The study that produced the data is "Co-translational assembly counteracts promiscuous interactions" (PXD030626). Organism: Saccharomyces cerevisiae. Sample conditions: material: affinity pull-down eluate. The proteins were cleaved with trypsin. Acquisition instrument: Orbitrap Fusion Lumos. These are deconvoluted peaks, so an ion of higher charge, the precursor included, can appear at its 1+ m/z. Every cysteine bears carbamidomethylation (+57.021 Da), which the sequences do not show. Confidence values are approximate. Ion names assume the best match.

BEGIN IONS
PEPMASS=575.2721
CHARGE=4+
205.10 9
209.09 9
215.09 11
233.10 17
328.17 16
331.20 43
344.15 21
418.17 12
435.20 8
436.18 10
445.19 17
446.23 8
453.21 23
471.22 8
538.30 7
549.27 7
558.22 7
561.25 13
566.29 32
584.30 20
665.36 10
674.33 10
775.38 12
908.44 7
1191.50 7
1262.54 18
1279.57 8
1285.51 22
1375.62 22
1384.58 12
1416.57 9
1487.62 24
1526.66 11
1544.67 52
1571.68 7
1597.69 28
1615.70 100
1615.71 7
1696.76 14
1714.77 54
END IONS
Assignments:
- 331.20: y3
- 446.23: y4
- 561.25: y5
- 674.33: y6
- 775.38: y7
- 1544.67: y14
- 1615.70: y15
- 1714.77: y16
- 471.22: b5
- 584.30: b6
- 1279.57: b13
- 1526.66: y14-H2O
- 1597.69: y15-H2O
- 1696.76: y16-H2O
- 209.09: b2-NH3
- 453.21: b5-H2O
- 566.29: b6-H2O
- 665.36: b7-H2O
- 1191.50: b12-NH3
- 1262.54: b13-NH3
- 1375.62: b14-NH3
- 205.10: int MT-CO
- 215.09: int MT-H2O
- 233.10: int MT
- 344.15: int LDD
- 445.19: int TLDD
Plausible peptides: {"QPGSTIVAGDIMAIMTLDDPSK + a calcium ion in place of two protons (+37.947 Da) (site open)": "90%"}
Source protein: Acetyl-CoA carboxylase (ACC1, Q00955) | Residues: 753-774 | Species: Saccharomyces cerevisiae | Neutral mass: 2297.059 Da